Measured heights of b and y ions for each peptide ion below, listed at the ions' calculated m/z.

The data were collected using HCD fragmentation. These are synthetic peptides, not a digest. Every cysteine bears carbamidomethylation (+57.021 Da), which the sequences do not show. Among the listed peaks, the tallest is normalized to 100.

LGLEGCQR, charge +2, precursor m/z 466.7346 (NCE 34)
171.113,19% = b2
175.119,20% = y1
284.197,4% = b3
303.178,7% = y2
381.682,2% = y6++
413.239,1% = b4
463.208,6% = y3
520.230,86% = y4
649.272,86% = y5
762.356,26% = y6
819.378,100% = y7

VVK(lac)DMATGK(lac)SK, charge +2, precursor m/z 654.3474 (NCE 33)
147.113,100% = y1
199.144,20% = b2
234.145,15% = y2
399.260,9% = b3
434.261,5% = y3
455.221,3% = y8++
491.282,16% = y4
514.287,3% = b4
555.279,5% = y9++
581.295,95% = b10++
592.330,28% = y5
663.367,31% = y6
794.408,21% = y7
874.434,6% = b8
909.435,32% = y8
1109.551,18% = y9
1161.582,4% = b10

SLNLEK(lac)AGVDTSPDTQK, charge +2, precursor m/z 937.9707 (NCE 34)
147.113,7% = y1
201.123,24% = b2
275.171,9% = y2
315.166,55% = b3
376.219,26% = y3
428.250,23% = b4
557.293,19% = b5
588.299,100% = y5
644.325,4% = b12++
675.331,25% = y6
757.409,5% = b6
776.378,34% = y7
891.405,38% = y8
990.474,12% = y9
1047.495,85% = y10
1118.532,76% = y11
1318.649,38% = y12
1447.691,19% = y13
1560.775,7% = y14

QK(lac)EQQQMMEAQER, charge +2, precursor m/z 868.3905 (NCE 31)
175.119,96% = y1
304.162,40% = y2
329.182,62% = b2
432.220,47% = y3
458.225,21% = b3
503.257,68% = y4
586.283,16% = b4
617.266,6% = b9++
632.300,50% = y5
714.342,10% = b5
763.340,95% = y6
804.361,49% = y12++
894.381,84% = y7
973.441,2% = b7
1022.439,94% = y8
1150.498,100% = y9
1278.557,50% = y10
1407.599,61% = y11

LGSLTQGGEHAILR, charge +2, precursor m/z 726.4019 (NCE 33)
171.113,10% = b2
175.119,19% = y1
258.145,37% = b3
288.203,13% = y2
371.229,3% = b4
401.287,10% = y3
426.738,4% = y8++
472.277,4% = b5
472.324,14% = y4
490.767,6% = y9++
541.291,24% = y10++
597.833,9% = y11++
600.335,2% = b6
609.383,22% = y5
639.346,1% = b13++
641.349,9% = y12++
657.357,1% = b7
669.860,11% = y13++
738.426,7% = y6
795.447,21% = y7
852.469,100% = y8
980.527,65% = y9
1051.517,7% = b11
1081.575,76% = y10
1164.601,6% = b12
1194.659,6% = y11
1277.685,3% = b13
1281.691,3% = y12
1338.712,4% = y13

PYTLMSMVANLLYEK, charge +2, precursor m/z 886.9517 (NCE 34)
147.113,42% = y1
261.123,88% = b2
362.171,100% = b3
439.219,44% = y3
475.255,41% = b4
552.303,36% = y4
606.296,19% = b5
665.387,15% = y5
779.430,23% = y6
850.467,29% = y7
949.535,42% = y8
1080.576,23% = y9
1167.608,66% = y10
1298.648,52% = y11
1411.732,22% = y12
1512.780,23% = y13

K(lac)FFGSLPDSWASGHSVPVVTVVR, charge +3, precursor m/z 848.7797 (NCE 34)
175.119,41% = y1
348.192,55% = b2
373.256,7% = y3
474.303,20% = y4
495.260,32% = b3
573.372,8% = y5
654.375,11% = y13++
769.493,100% = y7
790.931,23% = y15++
849.451,15% = b7
868.561,20% = y8
896.971,80% = y17++
953.513,14% = y18++
955.594,53% = y9
1025.539,17% = y20++
1092.652,14% = y10
1099.074,34% = y21++
1149.674,31% = y11
1236.706,41% = y12
1307.743,41% = y13
1493.822,10% = y14
1792.934,7% = y17

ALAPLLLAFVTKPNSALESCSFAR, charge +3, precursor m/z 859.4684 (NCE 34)
175.119,7% = y1
185.128,32% = b2
246.156,2% = y2
256.166,8% = b3
353.218,4% = b4
393.224,1% = y3
466.302,5% = b5
480.257,2% = y4
579.386,9% = b6
640.287,3% = y5
669.809,7% = y12++
692.471,3% = b7
727.319,13% = y6
733.856,10% = y13++
763.508,1% = b8
784.380,8% = y14++
833.914,5% = y15++
856.362,14% = y7
907.449,10% = y16++
942.967,12% = y17++
969.446,11% = y8
999.509,14% = y18++
1040.483,6% = y9
1056.051,9% = y19++
1112.593,2% = y20++
1127.515,8% = y10
1161.120,10% = y21++
1196.638,2% = y22++
1241.558,6% = y11
1338.611,100% = y12
1466.706,9% = y13
1567.753,15% = y14
1666.822,5% = y15
1813.890,3% = y16
1884.927,2% = y17